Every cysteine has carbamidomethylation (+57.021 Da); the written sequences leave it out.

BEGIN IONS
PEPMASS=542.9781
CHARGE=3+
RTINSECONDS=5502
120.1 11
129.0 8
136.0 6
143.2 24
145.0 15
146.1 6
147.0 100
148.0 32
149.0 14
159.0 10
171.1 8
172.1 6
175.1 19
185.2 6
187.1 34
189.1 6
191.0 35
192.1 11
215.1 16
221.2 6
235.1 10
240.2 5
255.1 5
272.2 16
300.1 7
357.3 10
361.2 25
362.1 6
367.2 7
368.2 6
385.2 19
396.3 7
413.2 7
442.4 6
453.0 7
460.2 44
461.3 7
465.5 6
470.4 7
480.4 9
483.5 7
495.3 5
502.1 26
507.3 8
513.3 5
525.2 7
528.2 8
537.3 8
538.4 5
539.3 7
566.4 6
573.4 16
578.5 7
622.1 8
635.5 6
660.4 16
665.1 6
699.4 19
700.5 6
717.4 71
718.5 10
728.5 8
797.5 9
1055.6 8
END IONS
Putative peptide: TLGLIGAGNIGSIVADR 99%
Molecular formula: C70H123N21O23 | Theoretical neutral mass: 1625.9101 Da | Error: +1.5 ppm | Cleavages seen: 10 of 16 | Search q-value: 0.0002 | Observed mass: 1625.912 Da | Stretches of unproven order: T1-L2, I5-N9, A15-D16
Peak assignments:
- y7, 717.4
- y4, 460.2
- a2, 187.1
- y3, 361.2
- y1, 175.1
- y7-H2O, 699.4
- b4, 385.2
- b2, 215.1
- y6, 660.4
- b3, 272.2
- y5, 573.4
- a4, 357.3
- y7 13C, 718.5
- b5-H2O, 480.4
- b9, 797.5
- a5, 470.4
- b4-H2O, 367.2
- y4 13C, 461.3
- y7-H2O 13C, 700.5
- y3 13C, 362.1

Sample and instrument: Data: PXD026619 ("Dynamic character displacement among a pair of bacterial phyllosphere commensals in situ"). Organisms in this study: Rhizobium sp. Leaf68 and Sphingomonas sp. Leaf257. Digestion protease: trypsin. The spectra come from Orbitrap Fusion, and fragmentation was by HCD. Expect fragment mass errors of up to 0.5 m/z.